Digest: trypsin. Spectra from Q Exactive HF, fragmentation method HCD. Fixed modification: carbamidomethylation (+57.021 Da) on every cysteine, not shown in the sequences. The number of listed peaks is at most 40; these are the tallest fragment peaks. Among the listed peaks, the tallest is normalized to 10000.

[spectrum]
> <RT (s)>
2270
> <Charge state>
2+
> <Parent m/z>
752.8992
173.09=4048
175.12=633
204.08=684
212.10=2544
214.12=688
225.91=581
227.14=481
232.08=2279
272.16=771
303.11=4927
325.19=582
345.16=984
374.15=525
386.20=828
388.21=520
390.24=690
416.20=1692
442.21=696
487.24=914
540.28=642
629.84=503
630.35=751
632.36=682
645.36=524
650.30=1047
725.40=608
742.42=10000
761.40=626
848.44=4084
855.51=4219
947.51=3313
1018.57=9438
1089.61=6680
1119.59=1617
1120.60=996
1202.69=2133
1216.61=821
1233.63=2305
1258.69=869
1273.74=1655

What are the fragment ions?
390.24	y4
632.36	y6 +LE
761.40	y7 +E
848.44	y8 +S
947.51	y9 +V
1119.59	y11 +TA
1233.63	y12 +N
173.09	b2 +TA
272.16	b3 +V
386.20	b4 +N
1216.61	y12-NH3
540.28	b6-H2O

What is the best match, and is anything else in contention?
1. TAVNTAVSELEAATK, probability 0.99

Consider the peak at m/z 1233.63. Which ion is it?
m/z 1233.63 is assigned as y12, that is, the last 12 residues (NTAVSELEAATK), charge 1+.